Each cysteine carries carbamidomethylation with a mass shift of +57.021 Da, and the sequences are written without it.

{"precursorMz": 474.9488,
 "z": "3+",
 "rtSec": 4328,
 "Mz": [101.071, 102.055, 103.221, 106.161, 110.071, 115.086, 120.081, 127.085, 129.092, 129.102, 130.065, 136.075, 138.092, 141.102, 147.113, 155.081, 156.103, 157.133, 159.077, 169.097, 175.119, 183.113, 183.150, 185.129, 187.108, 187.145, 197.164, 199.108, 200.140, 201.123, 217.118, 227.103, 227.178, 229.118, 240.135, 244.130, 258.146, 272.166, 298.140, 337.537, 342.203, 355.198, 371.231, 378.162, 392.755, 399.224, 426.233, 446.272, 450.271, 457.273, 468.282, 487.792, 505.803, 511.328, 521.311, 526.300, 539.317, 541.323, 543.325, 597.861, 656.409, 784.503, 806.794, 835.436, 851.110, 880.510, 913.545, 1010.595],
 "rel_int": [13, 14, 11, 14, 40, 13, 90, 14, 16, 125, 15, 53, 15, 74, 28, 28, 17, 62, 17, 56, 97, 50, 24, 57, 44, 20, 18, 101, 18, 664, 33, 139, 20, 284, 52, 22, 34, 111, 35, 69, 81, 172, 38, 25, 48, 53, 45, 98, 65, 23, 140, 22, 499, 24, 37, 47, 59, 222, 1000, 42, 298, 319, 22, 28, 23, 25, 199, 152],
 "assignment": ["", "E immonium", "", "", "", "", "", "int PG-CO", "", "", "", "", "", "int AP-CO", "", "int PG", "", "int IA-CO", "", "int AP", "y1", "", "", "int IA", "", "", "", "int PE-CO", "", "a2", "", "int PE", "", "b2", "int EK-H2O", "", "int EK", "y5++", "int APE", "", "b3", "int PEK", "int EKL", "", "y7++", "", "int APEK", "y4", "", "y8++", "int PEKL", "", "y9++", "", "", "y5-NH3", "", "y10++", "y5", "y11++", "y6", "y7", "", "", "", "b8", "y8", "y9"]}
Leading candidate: DLIAPEKLPGLTR
Assignment confidence: firm, 99%
Modifications: none; Monoisotopic mass: 1421.8242 Da; Mass error: +0.2 ppm; Backbone bonds with an ion: 9 of 12; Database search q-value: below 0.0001; From protein: Ribosomal L1p/L10e family protein (TGME49_314750, A0A125YLK2); Residues: 194-206; Observed mass: 1421.825 Da

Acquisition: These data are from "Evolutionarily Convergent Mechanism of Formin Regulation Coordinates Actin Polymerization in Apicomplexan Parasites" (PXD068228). Organism(s): Toxoplasma gondii ME49. The protease used was trypsin. The peptides were measured on Orbitrap Eclipse.